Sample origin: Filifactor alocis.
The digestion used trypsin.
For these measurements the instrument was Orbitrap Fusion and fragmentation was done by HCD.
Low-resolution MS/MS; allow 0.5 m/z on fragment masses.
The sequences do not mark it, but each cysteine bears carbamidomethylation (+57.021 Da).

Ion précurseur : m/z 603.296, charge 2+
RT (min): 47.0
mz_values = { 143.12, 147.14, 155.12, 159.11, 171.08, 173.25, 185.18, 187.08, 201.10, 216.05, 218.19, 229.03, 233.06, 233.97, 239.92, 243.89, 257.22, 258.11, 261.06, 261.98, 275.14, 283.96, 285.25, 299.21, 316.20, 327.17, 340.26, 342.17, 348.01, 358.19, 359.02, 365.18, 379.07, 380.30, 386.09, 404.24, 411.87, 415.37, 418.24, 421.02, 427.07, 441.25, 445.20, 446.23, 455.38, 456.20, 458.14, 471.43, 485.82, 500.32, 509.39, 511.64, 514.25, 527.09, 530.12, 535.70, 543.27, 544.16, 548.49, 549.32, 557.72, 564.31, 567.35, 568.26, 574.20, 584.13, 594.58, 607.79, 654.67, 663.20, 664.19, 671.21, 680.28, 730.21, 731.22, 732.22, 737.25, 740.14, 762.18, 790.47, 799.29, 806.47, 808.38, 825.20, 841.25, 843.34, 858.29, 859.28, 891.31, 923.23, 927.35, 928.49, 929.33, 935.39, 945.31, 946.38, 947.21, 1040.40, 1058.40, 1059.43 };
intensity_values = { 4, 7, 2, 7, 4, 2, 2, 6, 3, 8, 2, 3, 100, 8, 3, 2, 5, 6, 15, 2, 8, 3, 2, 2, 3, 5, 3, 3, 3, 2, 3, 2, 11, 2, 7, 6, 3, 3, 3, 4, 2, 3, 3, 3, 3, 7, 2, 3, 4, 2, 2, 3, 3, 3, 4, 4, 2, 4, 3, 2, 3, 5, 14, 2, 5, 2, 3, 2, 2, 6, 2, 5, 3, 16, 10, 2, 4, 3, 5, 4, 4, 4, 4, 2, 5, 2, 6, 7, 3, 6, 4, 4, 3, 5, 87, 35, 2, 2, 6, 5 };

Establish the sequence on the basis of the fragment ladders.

A neutral mass of 1204.577 Da follows from the precursor at m/z 603.296 with charge 2+.

y series, read from the C-terminus, beginning at water plus a proton (19.018):
y2 275.14: +256.12 = a mass that would fit K/Q + K/Q
y4 567.35: +292.21 = a gap, perhaps E + Y
y5 730.21: +162.86 = Y
y6 858.29: +128.08 = K/Q
y7 945.31: +87.02 = S
y8 1058.40: +113.09 = L/I
The last y ion falls 147.18 short of MH+, which corresponds to F

b fragments, read from the N-terminus, starting with one proton (1.007):
b2 261.06: +260.05 = a gap, perhaps E + M, or F + L/I, or L/I + M(+15.99), or P + Y
b3 348.01: +86.95 = S

What the steps support is FLS(K/Q)Y[gap 292.21][gap 256.12]; they leave the rest open. L stands for leucine or isoleucine, which have the same mass.

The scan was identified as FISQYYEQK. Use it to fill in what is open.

292.21 Da is YE, whose residues add up to 292.106.
256.12 Da is QK, whose residues add up to 256.154.
The whole peptide comes to 1204.576 Da, against 1204.577 measured.

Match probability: 99%
Peak assignments:
a2: 233.06
b2: 261.06
y2: 275.14
b3: 348.01
y3-H2O: 386.09
b4-H2O: 458.14
y4: 567.35
y4 iso1: 568.26
y5: 730.21
y6-NH3: 841.25
y6: 858.29
y7-H2O: 927.35
y7: 945.31
y7 iso1: 946.38
y8-H2O: 1040.40
y8: 1058.40